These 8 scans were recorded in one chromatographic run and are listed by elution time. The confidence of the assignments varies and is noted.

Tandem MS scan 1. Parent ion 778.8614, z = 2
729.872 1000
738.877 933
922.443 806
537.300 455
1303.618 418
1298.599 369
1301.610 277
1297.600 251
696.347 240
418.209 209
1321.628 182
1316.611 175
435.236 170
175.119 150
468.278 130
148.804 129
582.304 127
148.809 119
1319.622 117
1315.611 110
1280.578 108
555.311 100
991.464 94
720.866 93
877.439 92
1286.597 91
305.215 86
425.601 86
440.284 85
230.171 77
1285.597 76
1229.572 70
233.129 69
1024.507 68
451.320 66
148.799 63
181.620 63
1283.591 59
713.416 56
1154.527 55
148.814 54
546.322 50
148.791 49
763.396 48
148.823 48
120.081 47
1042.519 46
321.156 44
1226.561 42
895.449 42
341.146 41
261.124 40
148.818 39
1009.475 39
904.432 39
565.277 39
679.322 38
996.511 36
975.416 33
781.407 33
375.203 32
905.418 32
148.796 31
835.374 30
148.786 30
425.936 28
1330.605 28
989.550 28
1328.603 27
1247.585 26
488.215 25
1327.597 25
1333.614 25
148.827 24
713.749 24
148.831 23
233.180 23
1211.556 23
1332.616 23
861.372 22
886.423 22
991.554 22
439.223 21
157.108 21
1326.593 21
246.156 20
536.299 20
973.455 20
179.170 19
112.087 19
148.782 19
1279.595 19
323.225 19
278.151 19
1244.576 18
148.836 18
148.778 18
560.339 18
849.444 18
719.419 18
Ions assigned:
- 112.09: imm. R-NH3
- 120.08: imm. F
- 157.11: y1-H2O
- 175.12: y1
- 233.13: PY-CO internal
- 261.12: PY internal
- 305.22: cleaved tag
- 321.16: y2-NH3
- 341.15: PEN internal
- 418.21: y3-NH3
- 435.24: y3
- 440.28: a1
- 468.28: b1
- 488.22: PENF internal
- 537.30: b2-H3PO4
- 565.28: y4-NH3
- 582.30: y4
- 679.32: y5-NH3
- 696.35: y5
- 729.87: precursor-H3PO4^2
- 763.40: b4-H3PO4
- 861.37: b4
- 877.44: b5-H3PO4
- 904.43: y7-H2O
- 905.42: y7-NH3
- 922.44: y7
- 975.42: b5
- 991.46: y8-H3PO4
- 1024.51: b6-H3PO4
Possible peptides:
* [TMTpro]-YS[Phospho]PENFPYR, very high
Error: +3.2 ppm | Cleavages seen: 6 of 8 | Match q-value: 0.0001 | Protein match: Tubulin-specific chaperone cofactor E-like protein (Tbcel, Q8C5W3) | Order not shown by the fragments: P3-E4, P7-Y8

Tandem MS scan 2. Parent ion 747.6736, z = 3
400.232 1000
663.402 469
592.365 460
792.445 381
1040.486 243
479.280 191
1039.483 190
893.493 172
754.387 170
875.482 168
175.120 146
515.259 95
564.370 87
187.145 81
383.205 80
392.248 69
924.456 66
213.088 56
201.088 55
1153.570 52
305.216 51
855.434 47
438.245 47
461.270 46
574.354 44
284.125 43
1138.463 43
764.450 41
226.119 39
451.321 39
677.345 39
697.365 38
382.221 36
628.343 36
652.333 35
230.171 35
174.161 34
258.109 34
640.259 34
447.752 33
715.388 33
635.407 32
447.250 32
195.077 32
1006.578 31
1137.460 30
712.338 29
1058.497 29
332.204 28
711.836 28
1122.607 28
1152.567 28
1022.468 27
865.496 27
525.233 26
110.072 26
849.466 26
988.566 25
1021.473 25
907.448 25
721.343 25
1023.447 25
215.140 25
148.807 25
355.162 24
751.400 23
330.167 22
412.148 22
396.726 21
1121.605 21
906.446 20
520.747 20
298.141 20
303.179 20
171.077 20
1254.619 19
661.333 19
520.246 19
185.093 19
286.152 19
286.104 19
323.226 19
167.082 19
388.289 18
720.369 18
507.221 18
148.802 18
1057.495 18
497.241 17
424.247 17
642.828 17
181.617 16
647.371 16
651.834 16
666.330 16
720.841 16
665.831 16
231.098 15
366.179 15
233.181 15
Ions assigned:
- 175.12: y1
- 185.09: DP-CO internal
- 187.15: TL-CO internal
- 201.09: AE internal
- 213.09: DP internal
- 215.14: TL internal
- 226.12: PQ internal
- 231.10: ET internal
- 286.15: y2-NH3
- 303.18: y2
- 305.22: cleaved tag
- 330.17: TLD internal
- 382.22: y3-H2O
- 383.21: y3-NH3
- 392.25: b1
- 400.23: y3
- 461.27: b2-H2O
- 479.28: b2
- 515.26: y4
- 564.37: a3
- 574.35: b3-H2O
- 592.37: b3
- 628.34: y5
- 635.41: a4
- 663.40: b4
- 697.37: y6-H3PO4
- 754.39: y7-H3PO4
- 764.45: a5
- 792.45: b5
- 855.43: y8-H3PO4
- 865.50: a6
- 875.48: b6-H2O
- 893.49: b6
- 988.57: b7-H2O
- 1006.58: b7
- 1121.61: b8
- 1122.61: b8 M+1
- 1137.46: y10-H3PO4
- 1138.46: y10-H3PO4 M+1
Possible peptides:
* [TMTpro]-SSLAETLDS[Phospho]TGS[Phospho]LDPQR, high
Error: +2.4 ppm | Cleavages seen: 13 of 16 | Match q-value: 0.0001 | Protein match: Solute carrier family 23 member 2 (Slc23a2, Q9EPR4) | Order not shown by the fragments: S9-S12

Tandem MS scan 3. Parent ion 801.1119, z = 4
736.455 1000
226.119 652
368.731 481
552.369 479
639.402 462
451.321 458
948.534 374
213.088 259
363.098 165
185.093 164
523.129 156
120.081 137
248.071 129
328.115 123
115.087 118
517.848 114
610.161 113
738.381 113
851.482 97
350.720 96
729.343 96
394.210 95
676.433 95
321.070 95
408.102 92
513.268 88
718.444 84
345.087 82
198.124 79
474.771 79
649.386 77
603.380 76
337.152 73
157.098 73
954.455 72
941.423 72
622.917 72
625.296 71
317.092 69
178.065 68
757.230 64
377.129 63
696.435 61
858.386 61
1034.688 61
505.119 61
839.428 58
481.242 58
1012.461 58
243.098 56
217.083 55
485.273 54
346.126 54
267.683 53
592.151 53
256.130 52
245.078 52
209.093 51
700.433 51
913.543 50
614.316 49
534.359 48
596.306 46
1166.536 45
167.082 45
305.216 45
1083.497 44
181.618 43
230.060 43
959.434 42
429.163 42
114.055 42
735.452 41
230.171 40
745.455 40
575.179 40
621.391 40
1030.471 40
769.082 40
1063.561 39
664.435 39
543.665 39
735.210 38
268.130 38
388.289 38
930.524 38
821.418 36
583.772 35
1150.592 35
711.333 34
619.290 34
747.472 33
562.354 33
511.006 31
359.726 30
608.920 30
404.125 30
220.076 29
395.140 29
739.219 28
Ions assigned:
- 114.06: b1
- 120.08: imm. F
- 157.10: PS-CO internal
- 167.08: PS-H2O internal
- 185.09: PS internal
- 198.12: PQ-CO internal
- 213.09: DP internal
- 217.08: TD internal
- 220.08: SC[Carbamidomethyl]-CO internal
- 226.12: PQ internal
- 230.06: SC[Carbamidomethyl]-H2O internal
- 243.10: b2
- 245.08: DE internal
- 248.07: SC[Carbamidomethyl] internal
- 256.13: PAS internal
- 267.68: y2-H2O^2
- 305.22: cleaved tag
- 321.07: C[Carbamidomethyl]C[Carbamidomethyl] internal
- 328.12: DPD internal
- 345.09: C[Carbamidomethyl]SD-H2O internal
- 346.13: TDE internal
- 359.73: y4-H2O^2
- 363.10: C[Carbamidomethyl]SD internal
- 368.73: y4^2
- 377.13: FSC[Carbamidomethyl]-H2O internal
- 394.21: PQPA internal
- 395.14: FSC[Carbamidomethyl] internal
- 408.10: SC[Carbamidomethyl]C[Carbamidomethyl] internal
- 451.32: y1
- 474.77: y6^2
- 481.24: PQPAS internal
- 513.27: PASSGL internal
- 523.13: C[Carbamidomethyl]C[Carbamidomethyl]SD internal
- 534.36: y2-H2O
- 552.37: y2
- 621.39: y3-H2O
- 639.40: y3
- 718.44: y4-H2O
- 736.46: y4
- 851.48: y5
- 930.52: y6-H2O
- 948.53: y6
- 1063.56: y7
- 1150.59: y8
Possible peptides:
* [Acetyl]-AEPQPASSGLTDETAFSC[Carbamidomethyl]C[Carbamidomethyl]SDPDPSTK[TMTpro], high
Error: +3.1 ppm | Cleavages seen: 10 of 26 | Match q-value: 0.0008 | Protein match: Lactoylglutathione lyase (Glo1, Q9CPU0) | Order not shown by the fragments: P3-C19

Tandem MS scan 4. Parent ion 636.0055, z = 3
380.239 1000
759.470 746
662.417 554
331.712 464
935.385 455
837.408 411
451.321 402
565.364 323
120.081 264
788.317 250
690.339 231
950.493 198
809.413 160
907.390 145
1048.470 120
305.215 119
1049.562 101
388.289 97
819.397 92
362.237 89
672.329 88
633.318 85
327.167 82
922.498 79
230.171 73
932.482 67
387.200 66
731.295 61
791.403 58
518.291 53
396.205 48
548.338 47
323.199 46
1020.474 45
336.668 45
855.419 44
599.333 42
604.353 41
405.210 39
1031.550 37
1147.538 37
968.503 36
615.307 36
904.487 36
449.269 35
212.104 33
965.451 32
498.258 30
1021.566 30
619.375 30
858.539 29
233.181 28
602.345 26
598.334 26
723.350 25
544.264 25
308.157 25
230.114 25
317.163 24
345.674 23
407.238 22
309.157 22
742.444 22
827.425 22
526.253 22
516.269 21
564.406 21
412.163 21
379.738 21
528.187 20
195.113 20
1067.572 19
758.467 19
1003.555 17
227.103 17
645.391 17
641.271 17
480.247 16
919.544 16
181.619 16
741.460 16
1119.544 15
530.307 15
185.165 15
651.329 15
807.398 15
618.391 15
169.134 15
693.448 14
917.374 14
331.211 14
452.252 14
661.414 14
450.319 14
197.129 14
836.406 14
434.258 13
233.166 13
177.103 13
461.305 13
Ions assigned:
- 120.08: imm. F
- 169.13: VP-CO internal
- 195.11: PP internal
- 197.13: VP internal
- 212.10: PN internal
- 305.22: cleaved tag
- 309.16: PPN internal
- 323.20: y3-NH3^2
- 331.71: y3^2
- 362.24: b1
- 380.24: y4^2
- 449.27: b2
- 451.32: y1
- 518.29: b3-H3PO4
- 548.34: y2-NH3
- 565.36: y2
- 633.32: b4-H3PO4
- 645.39: y3-NH3
- 662.42: y3
- 690.34: b5-H3PO4
- 731.30: b4
- 741.46: y4-H2O
- 742.44: y4-NH3
- 759.47: y4
- 788.32: b5
- 837.41: b6-H3PO4
- 858.54: y5
- 907.39: a6
- 917.37: b6-H2O
- 935.39: b6
- 950.49: b7-H3PO4
- 1020.47: a7
- 1048.47: b7
- 1049.56: b8-H3PO4
- 1119.54: a8
- 1147.54: b8
Possible peptides:
* [TMTpro]-GSS[Phospho]DGFIVPPNK[TMTpro], high
Error: +2.7 ppm | Cleavages seen: 10 of 11 | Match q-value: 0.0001 | Protein match: Adhesion G protein-coupled receptor L3 (Adgrl3, Q80TS3) | Order not shown by the fragments: S3-D4

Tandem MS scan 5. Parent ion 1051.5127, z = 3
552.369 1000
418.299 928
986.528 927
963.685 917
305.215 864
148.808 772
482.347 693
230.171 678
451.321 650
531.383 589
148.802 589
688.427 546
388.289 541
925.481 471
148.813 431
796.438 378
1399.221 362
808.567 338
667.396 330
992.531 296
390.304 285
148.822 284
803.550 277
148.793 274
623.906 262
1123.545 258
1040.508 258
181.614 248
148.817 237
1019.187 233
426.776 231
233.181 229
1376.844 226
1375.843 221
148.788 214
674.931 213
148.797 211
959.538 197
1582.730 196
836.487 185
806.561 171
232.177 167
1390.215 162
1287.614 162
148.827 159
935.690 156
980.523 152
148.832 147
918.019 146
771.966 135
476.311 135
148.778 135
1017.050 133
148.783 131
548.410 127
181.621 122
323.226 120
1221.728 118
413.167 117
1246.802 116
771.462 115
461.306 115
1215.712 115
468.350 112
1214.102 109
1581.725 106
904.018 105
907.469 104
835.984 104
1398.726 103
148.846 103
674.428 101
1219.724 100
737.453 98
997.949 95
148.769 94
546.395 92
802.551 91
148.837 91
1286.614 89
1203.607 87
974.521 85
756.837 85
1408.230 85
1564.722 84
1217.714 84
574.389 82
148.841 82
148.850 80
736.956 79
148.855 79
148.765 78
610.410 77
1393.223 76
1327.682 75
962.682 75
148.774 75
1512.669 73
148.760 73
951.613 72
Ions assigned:
- 305.22: cleaved tag
- 390.30: a1
- 413.17: PGEE internal
- 418.30: b1
- 451.32: y1
- 482.35: b3^2
- 531.38: b2
- 552.37: y2
- 623.91: b6^2
- 667.40: y3
- 688.43: b7^2
- 736.96: b8^2
- 737.45: b8^2 M+1
- 771.46: b9-H3PO4^2
- 771.97: b9-H3PO4^2 M+1
- 796.44: y4
- 835.98: b10-H3PO4^2
- 836.49: b10-H3PO4^2 M+1
- 907.47: y5-H2O
- 925.48: y5
- 935.69: a3
- 963.69: b3
- 1040.51: y6
- 1123.55: y7-H3PO4
- 1246.80: b6
- 1286.61: y8-H3PO4
- 1375.84: b7
- 1376.84: b7 M+1
Possible peptides:
* [TMTpro]-LLK[TMTpro]PGEEPS[Phospho]EYT[Phospho]DEEDTK[TMTpro], high
Error: +2.9 ppm | Cleavages seen: 12 of 17 | Protein match: Membrane-associated progesterone receptor component 2 (Pgrmc2, Q80UU9) | Order not shown by the fragments: P4-E6, S9-T12

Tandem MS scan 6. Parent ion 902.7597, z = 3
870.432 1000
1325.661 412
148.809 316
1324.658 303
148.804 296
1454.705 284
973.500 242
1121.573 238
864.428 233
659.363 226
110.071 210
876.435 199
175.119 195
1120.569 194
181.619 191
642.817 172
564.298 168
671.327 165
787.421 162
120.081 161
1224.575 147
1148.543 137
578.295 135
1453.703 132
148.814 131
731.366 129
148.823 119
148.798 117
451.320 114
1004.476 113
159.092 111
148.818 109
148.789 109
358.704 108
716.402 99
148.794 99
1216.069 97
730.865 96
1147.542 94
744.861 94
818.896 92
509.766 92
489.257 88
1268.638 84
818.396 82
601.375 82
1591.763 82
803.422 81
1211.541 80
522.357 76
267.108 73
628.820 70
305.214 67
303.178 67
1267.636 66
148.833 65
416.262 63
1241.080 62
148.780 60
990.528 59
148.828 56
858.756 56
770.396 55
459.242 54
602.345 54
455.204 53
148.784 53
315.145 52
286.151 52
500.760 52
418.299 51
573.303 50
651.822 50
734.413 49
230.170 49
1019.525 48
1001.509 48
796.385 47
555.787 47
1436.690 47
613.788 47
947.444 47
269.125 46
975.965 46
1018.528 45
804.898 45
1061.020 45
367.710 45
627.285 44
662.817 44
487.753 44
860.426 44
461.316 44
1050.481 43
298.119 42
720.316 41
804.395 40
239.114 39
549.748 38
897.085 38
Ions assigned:
- 110.07: imm. H
- 120.08: imm. F
- 159.09: imm. W
- 175.12: y1
- 286.15: y2-NH3
- 303.18: y2
- 305.21: cleaved tag
- 358.70: b4-H2O^2
- 367.71: b4^2
- 459.24: b6-H3PO4^2
- 461.32: b1
- 489.26: y3
- 509.77: b7-H3PO4^2
- 549.75: b7-H2O^2
- 578.30: b8-H3PO4^2
- 601.38: b3-H2O
- 602.35: y4
- 627.29: b8^2
- 642.82: b9-H3PO4^2
- 659.36: y5
- 671.33: b10-H3PO4^2
- 716.40: b4-H2O
- 720.32: b10^2
- 734.41: b4
- 744.86: b11-H3PO4^2
- 770.40: y6-NH3
- 787.42: y6
- 818.40: b12-H3PO4^2
- 818.90: b12-H3PO4^2 M+1
- 897.09: precursor-NH3^3
- 973.50: y7
- 1018.53: b7-H3PO4
- 1019.53: b7-H3PO4 M+1
- 1120.57: y8
- 1121.57: y8 M+1
- 1267.64: y9
- 1268.64: y9 M+1
- 1324.66: y10
- 1325.66: y10 M+1
- 1453.70: y11
Possible peptides:
* [TMTpro]-RASDS[Phospho]NTHEGFFWQGLWQR, moderate
* [TMTpro]-RAS[Phospho]DSNTHEGFFWQGLWQR, very low
Localization is not certain.
Protein match: F-box only protein 6 (Fbxo6, Q9QZN4)

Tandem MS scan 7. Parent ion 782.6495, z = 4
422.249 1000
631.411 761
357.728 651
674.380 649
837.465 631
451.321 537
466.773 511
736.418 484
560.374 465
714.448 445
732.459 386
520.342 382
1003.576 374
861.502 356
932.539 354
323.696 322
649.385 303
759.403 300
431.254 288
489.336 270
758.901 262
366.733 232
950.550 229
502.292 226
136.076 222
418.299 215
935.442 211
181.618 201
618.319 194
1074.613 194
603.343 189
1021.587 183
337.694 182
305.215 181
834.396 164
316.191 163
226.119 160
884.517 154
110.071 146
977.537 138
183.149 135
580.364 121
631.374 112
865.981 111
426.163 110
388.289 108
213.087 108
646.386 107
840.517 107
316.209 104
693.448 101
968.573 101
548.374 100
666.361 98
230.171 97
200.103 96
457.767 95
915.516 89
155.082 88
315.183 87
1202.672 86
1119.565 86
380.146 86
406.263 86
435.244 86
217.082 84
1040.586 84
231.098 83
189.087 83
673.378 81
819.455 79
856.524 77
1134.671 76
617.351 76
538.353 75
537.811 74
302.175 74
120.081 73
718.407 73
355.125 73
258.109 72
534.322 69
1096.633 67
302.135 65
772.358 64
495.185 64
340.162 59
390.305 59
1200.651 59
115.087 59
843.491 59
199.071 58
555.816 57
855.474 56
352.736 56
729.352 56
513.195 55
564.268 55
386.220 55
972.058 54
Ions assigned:
- 136.08: imm. Y
- 189.09: TS internal
- 199.07: SE-H2O internal
- 200.10: AQ internal
- 213.09: TE-H2O internal
- 217.08: SE internal
- 231.10: TE internal
- 258.11: QE internal
- 302.14: ATE internal
- 305.22: cleaved tag
- 380.15: SEY internal
- 390.31: a1
- 418.30: b1
- 451.32: y1
- 489.34: b2
- 520.34: y2-H3PO4
- 560.37: b3
- 618.32: y2
- 631.41: b4
- 649.39: y3-H3PO4
- 714.45: b5-H2O
- 729.35: y3-H2O
- 732.46: b5
- 736.42: y4-H3PO4
- 834.40: y4
- 837.47: y5-H3PO4
- 843.49: b6-H2O
- 861.50: b6
- 932.54: b7
- 935.44: y5
- 950.55: y6-H3PO4
- 1003.58: b8
- 1021.59: y7-H3PO4
- 1074.61: b9
- 1119.57: y7
- 1134.67: y8-H3PO4
- 1202.67: b10
Possible peptides:
* [TMTpro]-IAAATEAAAQENASEYLAITSES[Phospho]K[TMTpro], very high
Error: +2.2 ppm | Cleavages seen: 15 of 23 | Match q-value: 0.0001 | Protein match: Sodium channel regulatory subunit beta-1 (Scn1b, P97952) | Order not shown by the fragments: E11-L17, A18-I19, S21-E22

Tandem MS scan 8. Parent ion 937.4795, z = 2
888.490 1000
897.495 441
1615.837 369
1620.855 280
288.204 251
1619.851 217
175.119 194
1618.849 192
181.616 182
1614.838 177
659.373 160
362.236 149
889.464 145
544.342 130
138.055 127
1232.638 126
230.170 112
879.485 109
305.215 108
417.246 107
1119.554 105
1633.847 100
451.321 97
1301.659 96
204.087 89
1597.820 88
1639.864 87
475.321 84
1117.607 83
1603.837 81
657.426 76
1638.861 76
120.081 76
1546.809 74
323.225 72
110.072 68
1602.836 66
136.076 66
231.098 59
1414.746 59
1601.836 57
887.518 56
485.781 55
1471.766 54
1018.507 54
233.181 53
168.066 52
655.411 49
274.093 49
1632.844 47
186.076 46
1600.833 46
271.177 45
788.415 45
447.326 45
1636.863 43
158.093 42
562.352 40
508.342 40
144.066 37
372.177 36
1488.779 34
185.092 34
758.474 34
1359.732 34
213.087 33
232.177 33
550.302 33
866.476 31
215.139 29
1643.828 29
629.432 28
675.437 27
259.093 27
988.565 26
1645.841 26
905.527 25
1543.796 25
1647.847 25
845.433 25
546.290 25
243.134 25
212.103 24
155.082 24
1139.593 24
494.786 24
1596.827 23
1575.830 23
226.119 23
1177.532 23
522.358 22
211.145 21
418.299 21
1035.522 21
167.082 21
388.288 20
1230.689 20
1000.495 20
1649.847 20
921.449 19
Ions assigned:
- 158.09: y1-NH3
- 175.12: y1
- 213.09: TE-H2O internal
- 215.14: LT internal
- 231.10: TE internal
- 243.13: EL internal
- 259.09: EE internal
- 271.18: y2-NH3
- 288.20: y2
- 305.22: cleaved tag
- 362.24: b1
- 372.18: ELE internal
- 417.25: y3
- 447.33: a2
- 475.32: b2
- 544.34: b3-H3PO4
- 546.29: y4
- 657.43: b4-H3PO4
- 659.37: y5
- 758.47: b5-H3PO4
- 788.42: y6
- 887.52: b6-H3PO4
- 888.49: precursor-H3PO4^2
- 889.46: y7
- 988.57: b7-H3PO4
- 1000.50: y8-H2O
- 1018.51: y8
- 1117.61: b8-H3PO4
- 1119.55: y9
- 1230.69: b9-H3PO4
- 1232.64: y10
- 1301.66: y11-H3PO4
- 1359.73: b10-H3PO4
- 1414.75: y12-H3PO4
- 1488.78: b11-H3PO4
Possible peptides:
* [TMTpro]-GLS[Phospho]LTETELEELR, very high
Error: +2.0 ppm | Cleavages seen: 12 of 12 | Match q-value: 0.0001 | Protein match: Coiled-coil domain-containing protein 136 (Ccdc136, Q3TVA9) | Order not shown by the fragments: none

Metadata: Biological source: Mus musculus. Substantia nigra lysed in urea/SDS EPPS buffer, reduced, alkylated, SP3 cleanup, Lys-C/trypsin digestion, TMTpro labelling and pooling; Fe-NTA phosphopeptide enrichment, flow-through for total proteome with basic reversed-phase fractionation; Orbitrap Fusion Lumos/Eclipse LC-MS/MS. Conditions of this sample: strain: C57BL/6J; material: substantia nigra; extract: phosphopeptide enrichment (Fe-NTA); method: TMTpro multiplex, Orbitrap LC-MS/MS; mixed conditions: alpha-synuclein monomer or preformed fibril injection, normoxia (21% oxygen) or hypoxia (11% oxygen). Proteolytic enzyme: trypsin. Fragmented by HCD.